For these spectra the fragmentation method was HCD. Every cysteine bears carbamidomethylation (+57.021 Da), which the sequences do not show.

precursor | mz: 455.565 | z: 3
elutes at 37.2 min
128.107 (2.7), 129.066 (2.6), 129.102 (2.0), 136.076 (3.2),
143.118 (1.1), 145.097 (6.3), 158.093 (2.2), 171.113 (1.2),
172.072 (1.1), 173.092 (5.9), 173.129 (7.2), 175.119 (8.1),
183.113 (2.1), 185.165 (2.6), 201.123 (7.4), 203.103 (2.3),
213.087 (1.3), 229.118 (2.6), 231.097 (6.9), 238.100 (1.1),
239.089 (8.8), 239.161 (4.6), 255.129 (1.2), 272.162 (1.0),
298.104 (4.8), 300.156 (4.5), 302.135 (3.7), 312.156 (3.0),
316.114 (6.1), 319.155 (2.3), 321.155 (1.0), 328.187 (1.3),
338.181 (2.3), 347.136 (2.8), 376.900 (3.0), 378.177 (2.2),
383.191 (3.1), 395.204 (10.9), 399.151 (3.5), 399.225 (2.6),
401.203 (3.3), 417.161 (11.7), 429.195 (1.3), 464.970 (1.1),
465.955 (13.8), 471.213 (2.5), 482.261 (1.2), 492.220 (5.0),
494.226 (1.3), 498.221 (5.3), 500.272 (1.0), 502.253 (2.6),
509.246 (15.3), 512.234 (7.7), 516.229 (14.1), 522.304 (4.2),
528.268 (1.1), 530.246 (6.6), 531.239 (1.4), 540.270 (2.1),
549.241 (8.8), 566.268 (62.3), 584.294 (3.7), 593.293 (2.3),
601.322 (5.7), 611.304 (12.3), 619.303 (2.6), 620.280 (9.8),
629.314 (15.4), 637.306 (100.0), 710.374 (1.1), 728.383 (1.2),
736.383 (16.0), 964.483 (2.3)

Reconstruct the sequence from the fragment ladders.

The uncharged mass of the precursor at m/z 455.565 (3+) is 1363.673 Da.

From a start of water plus a proton (19.018), the y ions read from the C-terminal end:
y1 175.119: +156.101 = R
y2 338.181: +163.062 = Y
y3 395.204: +57.023 = G
y4 509.246: +114.042 = N
y5 566.268: +57.022 = G
y6 637.306: +71.038 = A
y ion 964.483: +327.177 = an unassigned stretch
Remainder from the last y ion to MH+: 400.20 = an unassigned stretch

b ladder, read from the N-terminal end, beginning with a proton (1.007):
b2 201.123: +200.116 = a gap that could be L/I + S, or T + V
b4 401.203: +200.080 = a gap that could be A + E
b5 516.229: +115.026 = D
b6 629.314: +113.085 = L/I
b7 728.383: +99.069 = V

These steps get as far as (200.116 Da)(200.080 Da)DLVAGNGYR, leaving the gaps open. Mass does not tell L from I, so L stands for either.

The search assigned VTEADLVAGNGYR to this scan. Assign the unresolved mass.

200.116 = VT (calculated 200.116)
200.080 = EA (calculated 200.080)
Whole peptide: calculated 1363.673 Da, measured 1363.673.

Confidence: almost certain
Matched peaks:
129.066	internal AG
136.076	immonium Y
143.118	internal VA-CO
158.093	y1-NH3
171.113	internal VA
172.072	internal GN
173.129	a2
175.119	y1
183.113	b2-H2O
201.123	b2
203.103	internal TE-CO
213.087	internal TE-H2O
229.118	internal DL
231.097	internal TE
255.129	y4++
298.104	internal EAD-H2O
300.156	internal ADL
302.135	internal TEA
312.156	b3-H2O
316.114	internal EAD
319.155	y6++
321.155	y2-NH3
328.187	internal DLV
338.181	y2
378.177	y3-NH3
383.191	b4-H2O
395.204	y3
399.225	internal ADLV
401.203	b4
417.161	internal TEAD
429.195	internal EADL
492.220	y4-NH3
498.221	b5-H2O
509.246	y4
516.229	b5
549.241	y5-NH3
566.268	y5
601.322	a6
611.304	b6-H2O
620.280	y6-NH3
629.314	b6
637.306	y6
710.374	b7-H2O
728.383	b7
964.483	y9